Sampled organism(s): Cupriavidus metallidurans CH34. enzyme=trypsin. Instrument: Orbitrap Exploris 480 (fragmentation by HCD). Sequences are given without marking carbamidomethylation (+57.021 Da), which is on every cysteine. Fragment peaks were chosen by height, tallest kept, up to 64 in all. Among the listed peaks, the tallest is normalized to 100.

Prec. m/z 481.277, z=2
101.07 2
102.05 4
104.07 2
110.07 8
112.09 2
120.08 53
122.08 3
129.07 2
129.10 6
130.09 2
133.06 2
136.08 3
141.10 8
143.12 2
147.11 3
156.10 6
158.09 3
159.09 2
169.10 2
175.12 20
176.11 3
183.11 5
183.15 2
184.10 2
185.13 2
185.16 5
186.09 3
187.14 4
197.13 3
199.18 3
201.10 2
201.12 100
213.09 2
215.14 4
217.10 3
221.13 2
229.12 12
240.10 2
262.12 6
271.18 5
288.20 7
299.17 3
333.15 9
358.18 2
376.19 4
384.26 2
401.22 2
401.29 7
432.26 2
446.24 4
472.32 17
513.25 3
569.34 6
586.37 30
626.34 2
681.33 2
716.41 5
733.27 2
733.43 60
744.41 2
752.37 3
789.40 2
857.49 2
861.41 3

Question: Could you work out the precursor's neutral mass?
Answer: Neutral mass = 2 × (m/z − 1.00728) = 960.539 Da.

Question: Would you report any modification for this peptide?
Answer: No, none to report.

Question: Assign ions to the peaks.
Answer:
201.12: a2
733.43: y6
120.08: imm(F)
586.37: y5
175.12: y1
472.32: y4
229.12: b2
333.15: int FNA
401.29: y3
288.20: y2
262.12: int FN
569.34: y5-NH3
271.18: y2-NH3
716.41: y6-NH3
446.24: int IFNA
158.09: y1-NH3
186.09: int NA
299.17: int NAL
384.26: y3-NH3
185.13: int AL
112.09: imm(R-NH3)
358.18: b3-H2O

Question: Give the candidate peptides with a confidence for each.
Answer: DIFNALLR
Conf.: 0.99
Could also be: none in contention

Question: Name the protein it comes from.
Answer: Bifunctional NAD(P)H-hydrate repair enzyme (nnrD, Q1LM69), residues 524 to 531.

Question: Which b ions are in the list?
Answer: b2.